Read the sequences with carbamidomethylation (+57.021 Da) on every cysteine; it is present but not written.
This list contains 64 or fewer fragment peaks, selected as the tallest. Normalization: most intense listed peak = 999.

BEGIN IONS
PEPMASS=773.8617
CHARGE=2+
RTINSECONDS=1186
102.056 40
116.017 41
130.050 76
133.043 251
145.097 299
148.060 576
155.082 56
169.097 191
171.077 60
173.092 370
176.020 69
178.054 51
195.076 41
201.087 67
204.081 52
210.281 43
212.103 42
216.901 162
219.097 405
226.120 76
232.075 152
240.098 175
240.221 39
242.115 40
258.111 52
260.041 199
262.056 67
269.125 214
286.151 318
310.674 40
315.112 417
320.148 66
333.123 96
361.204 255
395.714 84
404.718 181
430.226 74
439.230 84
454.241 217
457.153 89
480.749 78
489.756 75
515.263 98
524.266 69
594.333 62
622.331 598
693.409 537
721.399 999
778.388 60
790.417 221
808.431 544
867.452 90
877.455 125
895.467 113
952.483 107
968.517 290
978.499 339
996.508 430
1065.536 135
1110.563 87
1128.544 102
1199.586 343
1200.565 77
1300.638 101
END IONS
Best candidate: ERPAPAVSSTCATAE
Match confidence: 99%
Alternatives: nothing close
Error: -0.3 ppm; Share of listed intensity explained: 76%; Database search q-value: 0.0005
Identified fragments:
  721.399 b7
  622.331 b6
  148.060 y1
  808.431 b8
  693.409 a7
  996.508 b10
  315.112 internal TCA-H2O
  219.097 y2
  173.092 internal AT
  978.499 b10-H2O
  286.151 b2
  145.097 internal AT-CO
  968.517 a10
  361.204 b7 2+
  133.043 imm C(cam)
  790.417 b8-H2O
  454.241 b4
  269.125 b2-NH3
  169.097 internal PA
  404.718 b8 2+
  232.075 internal CA
  877.455 b9-H2O
  895.467 b9
  333.123 internal TCA
  395.714 b8-H2O 2+
  439.230 b9-H2O 2+
  130.050 y1-H2O
  489.756 b10-H2O 2+
  201.087 y2-H2O
  320.148 y3
  594.333 a6
  155.082 internal AT-H2O
  204.081 internal CA-CO
  102.056 a1

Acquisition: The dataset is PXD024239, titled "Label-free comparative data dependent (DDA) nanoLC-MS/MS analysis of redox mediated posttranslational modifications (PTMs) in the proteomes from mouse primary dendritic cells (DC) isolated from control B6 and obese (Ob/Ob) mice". Origin (species): Mus musculus. Splenic dendritic cells (Flt3-L expanded) lysed; reduced (TCEP), alkylated (iodoacetamide), digested with Lys-C, trypsin and Glu-C; C18 desalted. Easy nLC 1000, 120 min gradient, Q Exactive HF positive DDA top15 HCD; technical duplicates. Enzyme: trypsin. The instrument was Q Exactive HF.